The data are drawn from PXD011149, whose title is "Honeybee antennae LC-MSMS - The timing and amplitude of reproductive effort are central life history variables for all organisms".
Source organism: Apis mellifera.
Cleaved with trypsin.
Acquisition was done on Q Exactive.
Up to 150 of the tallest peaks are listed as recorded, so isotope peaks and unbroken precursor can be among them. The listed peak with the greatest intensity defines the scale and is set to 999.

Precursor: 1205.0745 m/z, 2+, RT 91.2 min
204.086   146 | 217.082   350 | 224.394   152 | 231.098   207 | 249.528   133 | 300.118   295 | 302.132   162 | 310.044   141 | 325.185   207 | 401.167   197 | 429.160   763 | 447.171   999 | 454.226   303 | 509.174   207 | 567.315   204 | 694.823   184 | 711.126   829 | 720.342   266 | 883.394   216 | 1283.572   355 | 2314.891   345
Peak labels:
883.394: y7
217.082: b2 +TD
447.171: b4 +TE
300.118: b3-H2O
429.160: b4-H2O
231.098: int. TE
325.185: int. PLN
454.226: int. PLNE
567.315: int. PLNEL
Candidates, best first:
- TDTEIPLNELTADIYANC[Carbamidomethyl]VEK [fairly high]
Modifications: carbamidomethylation on C18 | Elemental formula: C103H165N25O39S | Monoisotopic mass: 2408.1417 Da | Precursor error: -3.0 ppm | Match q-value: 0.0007 | Species: Apis mellifera | Stretches of unproven order: T1-D2, T3-E4, I5-I14, Y15-K21